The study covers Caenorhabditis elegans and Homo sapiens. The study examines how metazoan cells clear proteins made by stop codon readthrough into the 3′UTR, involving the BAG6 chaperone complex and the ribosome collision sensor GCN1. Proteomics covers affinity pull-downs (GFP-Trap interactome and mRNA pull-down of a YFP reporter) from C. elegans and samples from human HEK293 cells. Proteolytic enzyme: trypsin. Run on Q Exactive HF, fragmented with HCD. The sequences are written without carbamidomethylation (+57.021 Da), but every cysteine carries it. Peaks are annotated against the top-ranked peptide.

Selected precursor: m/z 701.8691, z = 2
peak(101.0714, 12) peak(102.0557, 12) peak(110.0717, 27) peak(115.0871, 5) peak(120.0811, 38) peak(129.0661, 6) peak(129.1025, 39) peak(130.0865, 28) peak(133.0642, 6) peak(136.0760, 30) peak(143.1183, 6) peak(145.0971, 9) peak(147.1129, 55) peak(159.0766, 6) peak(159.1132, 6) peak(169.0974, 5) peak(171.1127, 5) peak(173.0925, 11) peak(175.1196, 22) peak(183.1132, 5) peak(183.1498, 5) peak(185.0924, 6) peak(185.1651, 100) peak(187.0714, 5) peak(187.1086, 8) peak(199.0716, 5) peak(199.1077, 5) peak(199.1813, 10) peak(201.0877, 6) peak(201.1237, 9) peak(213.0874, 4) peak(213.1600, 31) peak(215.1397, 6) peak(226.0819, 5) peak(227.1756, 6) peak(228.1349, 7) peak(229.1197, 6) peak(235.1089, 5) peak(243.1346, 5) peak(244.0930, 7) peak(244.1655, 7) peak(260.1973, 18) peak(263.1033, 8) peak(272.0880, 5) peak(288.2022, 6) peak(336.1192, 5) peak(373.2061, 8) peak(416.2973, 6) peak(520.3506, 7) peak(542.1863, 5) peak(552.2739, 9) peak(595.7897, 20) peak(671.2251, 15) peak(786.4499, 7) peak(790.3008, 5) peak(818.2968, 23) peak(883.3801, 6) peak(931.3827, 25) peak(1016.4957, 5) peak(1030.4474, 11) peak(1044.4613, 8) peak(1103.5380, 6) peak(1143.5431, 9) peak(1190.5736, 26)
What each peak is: 102.0557 immonium E, 110.0717 immonium H, 120.0811 immonium F, 129.1025 y1-H2O, 130.0865 y1-NH3, 147.1129 y1, 159.1132 int. VS-CO, 169.0974 int. VS-H2O, 185.1651 a2, 187.1086 int. VS, 199.1813 int. II-CO, 213.1600 b2, 227.1756 int. II, 260.1973 y2, 520.3506 y4, 552.2739 y9^2, 595.7897 y10^2, 786.4499 y6, 883.3801 b8, 1030.4474 b9, 1103.5380 y9, 1143.5431 b10, 1190.5736 y10
Call: LVSSDDHEFIIK
Confidence: 99%
Next best: none
Mods: none | Calculated monoisotopic mass: 1401.7140 Da | Bond coverage: 7 of 11 | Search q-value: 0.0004 | Protein match: Elongin-C (elc-1, Q9BKS1) | Protein positions: 33-44 | Species: Caenorhabditis elegans